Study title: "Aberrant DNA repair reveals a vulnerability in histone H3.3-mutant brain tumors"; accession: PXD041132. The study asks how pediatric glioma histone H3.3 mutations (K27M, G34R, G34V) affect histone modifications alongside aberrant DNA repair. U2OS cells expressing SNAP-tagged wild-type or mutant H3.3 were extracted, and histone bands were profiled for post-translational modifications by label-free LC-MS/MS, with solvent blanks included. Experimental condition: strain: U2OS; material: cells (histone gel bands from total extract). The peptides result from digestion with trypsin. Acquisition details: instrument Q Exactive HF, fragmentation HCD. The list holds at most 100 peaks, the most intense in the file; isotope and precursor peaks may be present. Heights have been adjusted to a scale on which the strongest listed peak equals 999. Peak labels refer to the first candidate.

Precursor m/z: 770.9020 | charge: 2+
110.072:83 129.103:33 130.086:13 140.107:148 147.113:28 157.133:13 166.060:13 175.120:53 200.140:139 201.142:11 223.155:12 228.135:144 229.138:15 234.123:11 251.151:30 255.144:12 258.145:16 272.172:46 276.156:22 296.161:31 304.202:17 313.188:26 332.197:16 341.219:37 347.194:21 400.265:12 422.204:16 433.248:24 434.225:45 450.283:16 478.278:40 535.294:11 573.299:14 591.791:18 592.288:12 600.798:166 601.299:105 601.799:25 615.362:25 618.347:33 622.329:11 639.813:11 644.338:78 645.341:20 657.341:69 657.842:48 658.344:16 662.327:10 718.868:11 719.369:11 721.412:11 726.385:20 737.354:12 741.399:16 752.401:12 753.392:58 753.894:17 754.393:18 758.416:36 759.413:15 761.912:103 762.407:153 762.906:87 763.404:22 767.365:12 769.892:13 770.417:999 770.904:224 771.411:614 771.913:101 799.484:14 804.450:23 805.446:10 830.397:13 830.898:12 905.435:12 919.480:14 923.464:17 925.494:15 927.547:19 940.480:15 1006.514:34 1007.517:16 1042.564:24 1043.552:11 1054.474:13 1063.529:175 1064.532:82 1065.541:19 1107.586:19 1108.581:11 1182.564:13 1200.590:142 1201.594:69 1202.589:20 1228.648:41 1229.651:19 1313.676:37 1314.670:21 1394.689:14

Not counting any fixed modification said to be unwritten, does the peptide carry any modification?
Yes, propionylation on K10.

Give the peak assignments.
110.072  imm(H)
129.103  y1-18
130.086  y1-17
147.113  y1
200.140  a2
201.142  a2 iso1
223.155  int. IH-28
228.135  b2
229.138  b2 iso1
251.151  int. IH
258.145  y2-18
276.156  y2
341.219  b3
347.194  y3
434.225  y4
450.283  a4
478.278  b4
535.294  b5
591.791  y11-18^2
592.288  y11-18^2 iso1
600.798  y11^2
601.299  y11^2 iso1
601.799  y11^2 iso2
618.347  y5
622.329  b6
657.341  y12^2
657.842  y12^2 iso1
658.344  y12^2 iso2
737.354  b7
770.904  precursor^2
804.450  y7
805.446  y7 iso1
919.480  y8
923.464  b9
1006.514  y9
1007.517  y9 iso1
1063.529  y10
1064.532  y10 iso1
1065.541  y10 iso2
1107.586  b10
1108.581  b10 iso1
1182.564  y11-18
1200.590  y11
1201.594  y11 iso1
1202.589  y11 iso2
1313.676  y12
1314.670  y12 iso1
1394.689  b13

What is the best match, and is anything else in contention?
- NIIHGSDSVK[Propionyl]SAEK [fairly high]